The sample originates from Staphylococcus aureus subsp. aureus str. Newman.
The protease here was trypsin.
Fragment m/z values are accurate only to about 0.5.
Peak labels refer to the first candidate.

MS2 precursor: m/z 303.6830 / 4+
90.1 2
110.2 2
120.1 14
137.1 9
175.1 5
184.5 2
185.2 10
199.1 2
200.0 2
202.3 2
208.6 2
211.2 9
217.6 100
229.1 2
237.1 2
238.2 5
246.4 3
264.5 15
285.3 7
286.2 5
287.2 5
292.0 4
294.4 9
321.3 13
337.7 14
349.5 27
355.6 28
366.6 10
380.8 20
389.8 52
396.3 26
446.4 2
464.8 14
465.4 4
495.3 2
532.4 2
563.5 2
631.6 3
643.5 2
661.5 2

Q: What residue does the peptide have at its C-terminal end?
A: R, that is, arginine.

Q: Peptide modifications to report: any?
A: Yes, specifically a heavy SILAC label on K2, a heavy SILAC label on K8 and a heavy SILAC label on R9.

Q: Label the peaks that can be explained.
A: y1 = 185.2 | y2 = 321.3 | y4 = 563.5 | y6^2+ = 396.3 | y6^3+ = 264.5 | y7^2+ = 464.8 | y8^3+ = 355.6 | b3^2+ = 211.2 | b6^2+ = 389.8 | b6-H2O^2+ = 380.8 | y3^2+ or b5^3+ = 217.6 | imm. F = 120.1

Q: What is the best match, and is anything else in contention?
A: FK[Label:13C(6)15N(2)]HVEELK[Label:13C(6)15N(2)]R[Label:13C(6)15N(4)] (confidence 99%)

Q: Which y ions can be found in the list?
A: y1, y2, y4, y6, y7 and y8.

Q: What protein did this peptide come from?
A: UDP-N-acetylglucosamine 1-carboxyvinyltransferase 2 (murA2, P65456), residues 334 to 342.